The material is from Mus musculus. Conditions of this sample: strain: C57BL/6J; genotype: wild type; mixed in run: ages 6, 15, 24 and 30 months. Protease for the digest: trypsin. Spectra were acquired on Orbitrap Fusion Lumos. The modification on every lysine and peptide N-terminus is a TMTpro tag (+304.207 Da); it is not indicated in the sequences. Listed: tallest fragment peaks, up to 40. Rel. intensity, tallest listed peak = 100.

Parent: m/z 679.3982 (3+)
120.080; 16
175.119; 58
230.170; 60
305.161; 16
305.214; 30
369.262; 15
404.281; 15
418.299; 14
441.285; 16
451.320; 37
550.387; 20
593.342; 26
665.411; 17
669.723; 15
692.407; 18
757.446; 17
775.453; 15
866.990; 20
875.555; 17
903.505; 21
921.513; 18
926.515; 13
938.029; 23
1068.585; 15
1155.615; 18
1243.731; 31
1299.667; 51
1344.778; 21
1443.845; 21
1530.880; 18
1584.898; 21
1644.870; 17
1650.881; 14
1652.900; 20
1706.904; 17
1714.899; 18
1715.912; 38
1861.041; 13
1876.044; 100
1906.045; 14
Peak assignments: y1 = 175.119, y5 = 593.342, y6 = 692.407, y8 = 921.513, y9 = 1068.585, y10 = 1155.615, y12 = 1299.667, b1²⁺ = 369.262, b3²⁺ = 441.285, b6 = 1243.731, b7 = 1344.778, b8 = 1443.845, b9 = 1530.880, y2-NH3 = 305.161, y7-H2O = 775.453, y8-H2O = 903.505, b10-NH3 = 1584.898, imm F = 120.080, cleaved tag = 305.214
Match: KGSSFQTVSALFR - 0.99
Formula: C80[13C]14H152N20[15N]4O25
Theoretical neutral mass: 2035.1712 Da
Precursor error: +0.8 ppm
Explained intensity: 46%
Bonds covered: 9 of 12
Precursor neutral mass: 2035.173 Da